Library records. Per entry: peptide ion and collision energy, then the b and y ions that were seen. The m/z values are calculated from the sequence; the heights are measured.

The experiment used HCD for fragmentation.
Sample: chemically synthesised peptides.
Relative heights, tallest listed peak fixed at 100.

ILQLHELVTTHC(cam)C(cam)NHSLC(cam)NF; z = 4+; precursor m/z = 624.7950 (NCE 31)
166.086	100	y(1)
227.175	71	b(2)
280.129	24	y(2)
355.234	83	b(3)
367.713	4	b(6)^2
424.255	3	b(7)^2
440.160	18	y(3)
468.318	7	b(4)
553.244	3	y(4)
605.377	10	b(5)
619.635	24	b(15)^3
648.645	69	b(16)^3
686.340	18	b(17)^3
714.649	4	y(17)^3
723.382	3	b(12)^2
739.684	26	b(18)^3
757.335	5	y(18)^3
775.800	4	y(12)^2
777.335	5	y(6)
777.698	27	b(19)^3
795.030	17	y(19)^3
803.397	2	b(13)^2
825.335	6	y(13)^2
847.504	11	b(7)
860.419	21	b(14)^2
881.877	5	y(14)^2
928.948	12	b(15)^2
946.398	6	y(15)^2
946.572	15	b(8)
972.464	16	b(16)^2
1014.927	9	y(16)^2
1029.006	6	b(17)^2
1071.469	3	y(17)^2
1211.439	5	y(9)

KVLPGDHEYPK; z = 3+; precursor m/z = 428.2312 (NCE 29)
147.113	6	y(1)
228.171	2	b(2)
244.166	14	y(2)
337.169	8	y(5)^2
341.255	4	b(3)
374.211	3	b(7)^2
394.682	1	y(6)^2
407.229	6	y(3)
438.732	9	b(8)^2
471.719	100	y(8)^2
495.329	1	b(5)
520.264	7	b(9)^2
528.261	24	y(9)^2
536.271	4	y(4)
568.790	1	b(10)^2
577.796	3	y(10)^2
610.356	3	b(6)
673.330	4	y(5)
747.415	1	b(7)
788.357	1	y(6)
845.379	6	y(7)
876.457	1	b(8)
942.432	17	y(8)
1039.521	1	b(9)
1055.516	1	y(9)

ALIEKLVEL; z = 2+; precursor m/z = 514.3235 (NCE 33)
132.102	73	y(1)
185.128	100	b(2)
261.145	13	y(2)
298.213	16	b(3)
360.213	4	y(3)
422.263	9	y(7)^2
427.255	13	b(4)
473.297	6	y(4)
601.392	41	y(5)
668.434	41	b(6)
730.435	76	y(6)
767.503	28	b(7)
843.519	69	y(7)
896.545	14	b(8)

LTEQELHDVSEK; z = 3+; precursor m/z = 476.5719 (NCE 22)
147.113	3	y(1)
215.139	37	b(2)
276.155	1	y(2)
344.182	1	b(3)
357.674	3	y(6)^2
363.187	2	y(3)
414.217	7	y(7)^2
426.217	1	b(7)^2
462.256	3	y(4)
472.240	1	b(4)
478.738	4	y(8)^2
483.730	1	b(8)^2
533.264	1	b(9)^2
542.767	13	y(9)^2
576.780	1	b(10)^2
577.283	4	y(5)
601.283	2	b(5)
607.288	99	y(10)^2
641.302	1	b(11)^2
657.812	100	y(11)^2
714.342	3	y(6)
827.426	1	y(7)
956.468	2	y(8)
1084.527	1	y(9)
1152.553	1	b(10)

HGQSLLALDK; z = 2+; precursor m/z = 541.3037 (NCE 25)
147.113	66	y(1)
195.088	99	b(2)
262.140	100	y(2)
318.677	9	b(6)^2
323.146	23	b(3)
354.195	18	b(7)^2
375.224	34	y(3)
410.178	5	b(4)
410.737	3	b(8)^2
446.261	31	y(4)
468.251	1	b(9)^2
523.262	18	b(5)
559.345	15	y(5)
636.346	34	b(6)
672.429	5	y(6)
707.383	45	b(7)
759.461	21	y(7)
820.468	34	b(8)
887.520	33	y(8)
935.495	40	b(9)
944.541	84	y(9)

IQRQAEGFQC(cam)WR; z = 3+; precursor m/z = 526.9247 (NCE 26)
175.119	13	y(1)
242.150	13	b(2)
263.658	3	b(4)^2
299.177	15	b(5)^2
325.147	16	y(4)^2
361.198	20	y(2)
363.698	19	b(6)^2
392.209	15	b(7)^2
398.251	3	b(3)
398.682	14	y(5)^2
427.192	4	y(6)^2
465.743	9	b(8)^2
521.229	89	y(3)
526.310	52	b(4)
529.773	7	b(9)^2
597.347	12	b(5)
609.788	3	b(10)^2
649.287	100	y(4)
669.312	67	y(10)^2
726.389	35	b(6)
733.341	89	y(11)^2
783.411	47	b(7)
796.356	20	y(5)
853.377	68	y(6)
930.479	20	b(8)
982.420	9	y(7)

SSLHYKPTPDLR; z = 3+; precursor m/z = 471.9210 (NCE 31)
175.071	11	b(2)
175.119	9	y(1)
250.645	17	y(4)^2
288.203	100	y(2)
301.169	1	y(5)^2
349.695	7	y(6)^2
358.690	2	b(6)^2
403.230	8	y(3)
407.216	5	b(7)^2
413.743	2	y(7)^2
425.214	18	b(4)
457.740	6	b(8)^2
495.274	3	y(8)^2
500.283	59	y(4)
563.804	20	y(9)^2
588.278	13	b(5)
601.330	10	y(5)
620.346	4	y(10)^2
663.862	3	y(11)^2
698.383	39	y(6)
716.373	6	b(6)
813.425	1	b(7)
826.478	7	y(7)
914.473	2	b(8)
989.541	5	y(8)

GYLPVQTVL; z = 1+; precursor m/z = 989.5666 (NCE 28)
221.092	10	b(2)
231.170	4	y(2)
334.176	18	b(3)
431.229	15	b(4)
460.277	23	y(4)
530.297	16	b(5)
656.398	100	y(6)
658.356	16	b(6)
759.404	18	b(7)
769.482	20	y(7)
858.472	19	b(8)

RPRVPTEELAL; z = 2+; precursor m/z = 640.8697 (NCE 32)
132.102	73	y(1)
203.139	12	y(2)
254.161	9	b(2)
418.741	25	b(7)^2
483.262	73	b(8)^2
509.331	5	b(4)
539.804	52	b(9)^2
575.322	100	b(10)^2
772.409	5	y(7)
1027.578	9	y(9)
1124.631	21	y(10)

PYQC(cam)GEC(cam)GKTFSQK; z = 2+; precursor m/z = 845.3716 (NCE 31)
147.113	15	y(1)
261.123	74	b(2)
275.171	16	y(2)
362.203	45	y(3)
389.182	87	b(3)
509.272	26	y(4)
549.213	20	b(4)
591.239	5	b(10)^2
606.234	6	b(5)
610.320	42	y(5)
651.284	22	y(11)^2
664.774	3	b(11)^2
708.290	4	b(12)^2
715.314	56	y(12)^2
735.277	20	b(6)
738.414	11	y(6)
772.319	9	b(13)^2
795.436	33	y(7)
796.845	73	y(13)^2
895.307	11	b(7)
952.329	4	b(8)
955.467	47	y(8)
1080.424	16	b(9)
1084.509	16	y(9)
1141.531	68	y(10)
1181.471	8	b(10)
1301.561	100	y(11)
1328.540	15	b(11)
1415.572	9	b(12)
1429.620	28	y(12)
1543.630	6	b(13)
1592.683	8	y(13)

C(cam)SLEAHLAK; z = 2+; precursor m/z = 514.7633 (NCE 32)
147.113	47	y(1)
218.150	42	y(2)
248.070	58	b(2)
331.234	32	y(3)
349.650	13	b(6)^2
361.154	22	b(3)
391.232	6	y(7)^2
406.192	6	b(7)^2
434.748	3	y(8)^2
468.293	29	y(4)
490.197	4	b(4)
539.330	53	y(5)
561.234	4	b(5)
668.373	84	y(6)
698.293	33	b(6)
781.457	100	y(7)
811.377	12	b(7)
868.489	54	y(8)
882.414	13	b(8)

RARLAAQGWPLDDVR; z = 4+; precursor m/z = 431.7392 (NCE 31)
175.119	9	y(1)
192.627	1	b(3)^2
249.169	1	b(4)^2
252.624	1	y(4)^2
256.493	1	b(7)^3
274.187	67	y(2)
275.500	1	b(8)^3
284.688	1	b(5)^2
320.206	6	b(6)^2
337.526	8	b(9)^3
357.693	21	y(6)^2
369.877	1	b(10)^3
384.235	22	b(7)^2
389.214	11	y(3)
412.746	100	b(8)^2
504.241	31	y(4)
505.786	65	b(9)^2
554.312	1	b(10)^2
568.368	1	b(5)
610.854	1	b(11)^2
617.325	18	y(5)
639.405	1	b(6)
668.368	1	b(12)^2
714.378	30	y(6)
824.485	3	b(8)